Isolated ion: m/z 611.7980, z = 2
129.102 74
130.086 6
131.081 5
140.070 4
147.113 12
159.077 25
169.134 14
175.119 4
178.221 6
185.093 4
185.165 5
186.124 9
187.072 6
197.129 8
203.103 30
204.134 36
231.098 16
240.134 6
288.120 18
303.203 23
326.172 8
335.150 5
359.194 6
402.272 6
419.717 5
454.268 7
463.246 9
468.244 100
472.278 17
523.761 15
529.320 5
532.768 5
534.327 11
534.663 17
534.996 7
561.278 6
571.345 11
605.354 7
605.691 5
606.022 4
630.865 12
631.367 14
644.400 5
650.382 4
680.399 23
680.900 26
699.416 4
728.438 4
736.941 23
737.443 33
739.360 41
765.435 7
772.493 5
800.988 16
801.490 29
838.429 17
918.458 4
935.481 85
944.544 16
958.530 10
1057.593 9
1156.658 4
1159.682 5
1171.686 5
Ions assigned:
  131.081 a2
  159.077 b2
  175.119 y1
  288.120 b3
  326.172 internal-EPV
  335.150 y2
  419.717 y6^2
  463.246 y3
  468.244 y7^2
  523.761 y8-H2O^2
  532.768 y8^2
  561.278 y9^2
  739.360 y5
  838.429 y6
  918.458 y7-NH3
  935.481 y7
Hits:
  TGEPVEFKC(+57.02)R | near certain
Modifications: carbamidomethylation on C9
Molecular formula: C52H83N15O17S
Monoisotopic mass: 1221.5812 Da
Error: +0.2 ppm
Explained intensity: 36%
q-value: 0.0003
Source protein: Complement factor H (CFH, H9H3P6)
Observed mass: 1221.581 Da
Order taken from the database: E6-F7

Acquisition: Origin (species): Macaca mulatta. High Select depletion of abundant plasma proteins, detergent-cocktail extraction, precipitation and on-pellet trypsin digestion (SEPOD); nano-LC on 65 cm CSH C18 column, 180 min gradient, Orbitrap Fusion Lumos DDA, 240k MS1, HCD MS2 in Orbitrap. Conditions of this sample: material: depleted plasma; health: cortical injury of primary motor cortex; time: 14 days after injury (before second infusion). Protease: trypsin. Fragmentation by HCD; spectra measured on Orbitrap Fusion Lumos.